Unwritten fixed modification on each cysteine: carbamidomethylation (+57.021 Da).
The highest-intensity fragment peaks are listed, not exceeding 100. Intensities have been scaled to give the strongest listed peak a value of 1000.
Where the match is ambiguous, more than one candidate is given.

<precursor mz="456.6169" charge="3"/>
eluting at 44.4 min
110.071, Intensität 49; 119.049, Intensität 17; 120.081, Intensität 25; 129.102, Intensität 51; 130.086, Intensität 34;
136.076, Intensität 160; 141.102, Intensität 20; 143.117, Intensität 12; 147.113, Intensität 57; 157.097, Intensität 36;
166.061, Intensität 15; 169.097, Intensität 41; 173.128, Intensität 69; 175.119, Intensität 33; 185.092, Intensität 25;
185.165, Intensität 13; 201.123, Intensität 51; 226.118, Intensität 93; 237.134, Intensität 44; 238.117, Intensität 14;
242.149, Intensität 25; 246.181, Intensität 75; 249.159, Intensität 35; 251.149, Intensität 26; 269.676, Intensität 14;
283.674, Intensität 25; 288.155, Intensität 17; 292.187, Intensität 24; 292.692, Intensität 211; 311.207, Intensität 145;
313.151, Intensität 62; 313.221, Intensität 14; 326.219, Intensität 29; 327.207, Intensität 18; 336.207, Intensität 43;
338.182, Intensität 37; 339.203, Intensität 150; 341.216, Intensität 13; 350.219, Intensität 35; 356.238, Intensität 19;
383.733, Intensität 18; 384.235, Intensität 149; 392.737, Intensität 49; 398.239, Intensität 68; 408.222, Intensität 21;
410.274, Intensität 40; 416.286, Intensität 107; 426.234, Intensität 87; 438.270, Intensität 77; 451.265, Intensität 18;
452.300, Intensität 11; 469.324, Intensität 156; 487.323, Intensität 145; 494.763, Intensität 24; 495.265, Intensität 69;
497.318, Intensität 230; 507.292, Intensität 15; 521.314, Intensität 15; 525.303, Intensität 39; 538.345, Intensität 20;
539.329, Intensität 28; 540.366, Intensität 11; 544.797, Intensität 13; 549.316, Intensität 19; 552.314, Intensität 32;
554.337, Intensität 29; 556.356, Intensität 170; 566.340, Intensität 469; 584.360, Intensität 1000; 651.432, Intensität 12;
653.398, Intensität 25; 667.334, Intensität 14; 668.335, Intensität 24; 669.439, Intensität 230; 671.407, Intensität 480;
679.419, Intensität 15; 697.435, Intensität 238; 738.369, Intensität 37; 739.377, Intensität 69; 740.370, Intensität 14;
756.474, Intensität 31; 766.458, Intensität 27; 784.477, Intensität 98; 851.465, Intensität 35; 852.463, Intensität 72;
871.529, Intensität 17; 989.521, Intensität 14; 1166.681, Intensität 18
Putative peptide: RLGGLSISPAGIVK (confidence 0.99)
Calculated mass: 1366.8296 Da
Mass error: -0.6 ppm
Share of listed intensity explained: 56%
Backbone bonds with an ion: 9 of 13
Source protein: Histone deacetylase 11 (HDAC11, Q96DB2)
Species: Homo sapiens
Fragment ions: {"129.102": "y1-18", "130.086": "y1-17", "141.102": "PA-28 internal", "147.113": "y1", "157.097": "SP-28 internal", "169.097": "PA internal", "173.128": "LS-28 internal", "185.092": "SP internal", "201.123": "LS internal", "226.118": "PAG internal", "242.149": "AGI internal", "246.181": "y2", "249.159": "b5^2", "283.674": "b6-18^2", "288.155": "SIS internal", "292.692": "y6^2", "313.151": "SPAG internal", "336.207": "y7^2", "339.203": "PAGI internal", "341.216": "LGGL internal", "356.238": "a4", "383.733": "b8-18^2", "384.235": "b4", "392.737": "b8^2", "416.286": "y4", "438.270": "PAGIV internal", "469.324": "a5", "487.323": "y5", "497.318": "b5", "521.314": "y11^2", "566.340": "b6-18", "653.398": "y7-18", "669.439": "a7", "671.407": "y7", "679.419": "b7-18", "697.435": "b7", "766.458": "b8-18", "871.529": "y9"}

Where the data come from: Origin (species): Homo sapiens. Method used for fragmentation: HCD.